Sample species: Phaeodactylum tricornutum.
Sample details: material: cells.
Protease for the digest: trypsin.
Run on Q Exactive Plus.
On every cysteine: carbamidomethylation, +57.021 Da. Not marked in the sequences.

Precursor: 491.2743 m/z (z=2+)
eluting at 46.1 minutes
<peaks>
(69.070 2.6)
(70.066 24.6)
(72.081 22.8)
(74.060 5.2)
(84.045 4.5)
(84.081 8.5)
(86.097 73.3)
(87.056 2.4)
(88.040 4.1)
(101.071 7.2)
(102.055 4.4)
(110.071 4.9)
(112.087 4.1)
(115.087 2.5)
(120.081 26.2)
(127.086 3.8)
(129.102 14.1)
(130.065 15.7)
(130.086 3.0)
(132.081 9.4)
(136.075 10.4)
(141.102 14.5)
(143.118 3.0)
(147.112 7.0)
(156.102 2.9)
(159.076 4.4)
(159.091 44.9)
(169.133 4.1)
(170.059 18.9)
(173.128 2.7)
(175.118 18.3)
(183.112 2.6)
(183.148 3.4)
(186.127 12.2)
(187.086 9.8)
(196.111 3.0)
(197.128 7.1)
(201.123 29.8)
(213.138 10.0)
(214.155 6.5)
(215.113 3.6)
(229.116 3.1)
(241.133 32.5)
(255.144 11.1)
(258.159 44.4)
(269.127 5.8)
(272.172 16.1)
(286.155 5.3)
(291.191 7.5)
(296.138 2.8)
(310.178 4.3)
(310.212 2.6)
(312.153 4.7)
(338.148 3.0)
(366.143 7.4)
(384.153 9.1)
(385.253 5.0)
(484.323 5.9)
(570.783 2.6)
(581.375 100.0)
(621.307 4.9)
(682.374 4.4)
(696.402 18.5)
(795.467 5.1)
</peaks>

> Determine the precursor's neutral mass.
980.534 Da, i.e. (m/z − 1.00728) × 2.

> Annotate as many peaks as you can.
581.375 [y5] | 86.097 [Imm-L/I] | 159.091 [Imm-W] | 258.159 [a2] | 70.066 [Imm-P] | 72.081 [Imm-V] | 696.402 [y6] | 175.118 [y1] | 272.172 [y2] | 255.144 [y2-NH3] | 291.191 [y5++] | 197.128 [internal PV] | 484.323 [y4] | 286.155 [b2] | 795.467 [y7] | 385.253 [y3] | 312.153 [internal VDP] | 169.133 [internal PV-CO] | 112.087 [Imm-R-NH3] | 88.040 [Imm-D] | 310.212 [internal PVI]

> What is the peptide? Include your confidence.
WVDPVIPR
Match probability: 90%

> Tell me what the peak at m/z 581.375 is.
m/z 581.375 is labelled y5, which refers to the last 5 residues (PVIPR), charge 1+.

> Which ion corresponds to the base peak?
Identity of m/z 581.375: y5 - the last 5 residues (PVIPR), charge 1+.

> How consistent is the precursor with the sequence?
The expected m/z is 491.2795, making the error -10.5 ppm.